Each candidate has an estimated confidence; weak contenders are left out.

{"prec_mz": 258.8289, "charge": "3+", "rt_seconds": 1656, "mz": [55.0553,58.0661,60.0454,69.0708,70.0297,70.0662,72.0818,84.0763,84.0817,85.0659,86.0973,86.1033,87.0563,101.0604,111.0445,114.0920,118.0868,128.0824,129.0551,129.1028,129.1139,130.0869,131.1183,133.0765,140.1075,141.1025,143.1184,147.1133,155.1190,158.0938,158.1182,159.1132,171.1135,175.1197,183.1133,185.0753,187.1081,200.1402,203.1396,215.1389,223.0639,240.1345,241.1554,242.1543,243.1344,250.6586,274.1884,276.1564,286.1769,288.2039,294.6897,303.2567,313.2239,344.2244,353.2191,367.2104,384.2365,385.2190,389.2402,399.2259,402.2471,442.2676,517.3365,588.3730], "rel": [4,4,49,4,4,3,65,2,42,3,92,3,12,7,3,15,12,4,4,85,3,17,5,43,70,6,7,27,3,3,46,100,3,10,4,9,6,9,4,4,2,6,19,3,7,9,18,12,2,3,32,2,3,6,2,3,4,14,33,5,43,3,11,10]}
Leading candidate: SVAKLEK
Estimated confidence: high
Modifications: none | Theoretical neutral mass: 773.4647 Da | Error: +0.2 ppm | Share of listed intensity explained: 61% | Cleavages seen: 6 of 6 | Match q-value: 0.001 | Measured neutral mass: 773.465 Da | Residues the ladder does not order: none
Peak annotations:
| m/z | ion |
|---|---|
| 147.1133 | y1 |
| 276.1564 | y2 |
| 389.2402 | y3 |
| 517.3365 | y4 |
| 588.3730 | y5 |
| 294.6897 | y5^2 |
| 344.2244 | y6^2 |
| 187.1081 | b2 |
| 129.1028 | y1-18 |
| 130.0869 | y1-17 |
| 250.6586 | y4-17^2 |
| 286.1769 | y5-17^2 |
| 240.1345 | b3-18 |
| 60.0454 | a1 |
| 159.1132 | a2 |
| 143.1184 | internal-VA-28 |
| 171.1135 | internal-VA |
| 200.1402 | internal-AK |
| 215.1389 | internal-LE-28 |
| 243.1344 | internal-LE |
| 313.2239 | internal-AKL |
| 442.2676 | internal-AKLE |
| 72.0818 | Imm-V |
| 84.0817 | Imm-K-17 |
| 86.0973 | Imm-L/I |

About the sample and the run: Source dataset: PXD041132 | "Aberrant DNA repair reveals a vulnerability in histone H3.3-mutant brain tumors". The specimen is from Homo sapiens. The sample: strain: U2OS; material: cells (histone gel bands from total extract). The proteins underwent trypsin digestion. How were the spectra acquired? On Q Exactive HF, using HCD.